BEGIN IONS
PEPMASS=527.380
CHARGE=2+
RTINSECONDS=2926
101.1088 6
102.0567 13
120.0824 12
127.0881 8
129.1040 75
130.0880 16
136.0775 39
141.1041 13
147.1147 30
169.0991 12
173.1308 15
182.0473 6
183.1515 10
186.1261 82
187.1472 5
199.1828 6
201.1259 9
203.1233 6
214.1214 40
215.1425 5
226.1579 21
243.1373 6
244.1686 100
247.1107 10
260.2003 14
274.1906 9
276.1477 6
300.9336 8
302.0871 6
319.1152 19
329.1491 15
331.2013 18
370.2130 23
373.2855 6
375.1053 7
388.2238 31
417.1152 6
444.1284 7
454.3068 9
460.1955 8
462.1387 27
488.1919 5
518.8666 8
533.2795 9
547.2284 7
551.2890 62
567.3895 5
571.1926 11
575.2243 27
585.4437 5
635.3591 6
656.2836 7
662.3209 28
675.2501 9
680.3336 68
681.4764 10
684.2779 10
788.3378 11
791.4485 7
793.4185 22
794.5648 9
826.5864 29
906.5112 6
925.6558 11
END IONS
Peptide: KVLQLVILK
Certainty: 90%
Chemical formula: C51H96N12O11 | Calculated mass: 1052.7322 Da | Share of listed intensity explained: 21% | Bond coverage: 6 of 8 | Residues whose order the peaks leave open: L3-Q4, L5-V6
Explained peaks: 147.1147 (y1), 260.2003 (y2), 373.2855 (y3), 585.4437 (y5), 826.5864 (y7), 925.6558 (y8), 681.4764 (b6), 794.5648 (b7), 129.1040 (y1-18), 130.0880 (y1-17), 226.1579 (b4-18^2+), 101.1088 (a1), 518.8666 (prec-17^2+)

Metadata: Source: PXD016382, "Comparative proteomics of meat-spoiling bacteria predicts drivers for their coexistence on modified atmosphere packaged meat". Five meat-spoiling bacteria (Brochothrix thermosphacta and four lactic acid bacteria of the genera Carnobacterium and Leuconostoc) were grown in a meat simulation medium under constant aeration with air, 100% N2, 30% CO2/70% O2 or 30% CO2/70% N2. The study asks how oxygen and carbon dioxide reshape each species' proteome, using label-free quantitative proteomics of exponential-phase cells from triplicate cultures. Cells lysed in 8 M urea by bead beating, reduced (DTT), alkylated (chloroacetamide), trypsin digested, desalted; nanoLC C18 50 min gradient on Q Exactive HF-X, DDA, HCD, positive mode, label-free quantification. Sample details: material: bacterial cells; medium: meat simulation medium; time: exponential growth phase. The digest was prepared with trypsin. Fragmentation was carried out by HCD, with Q Exactive HF-X as the instrument.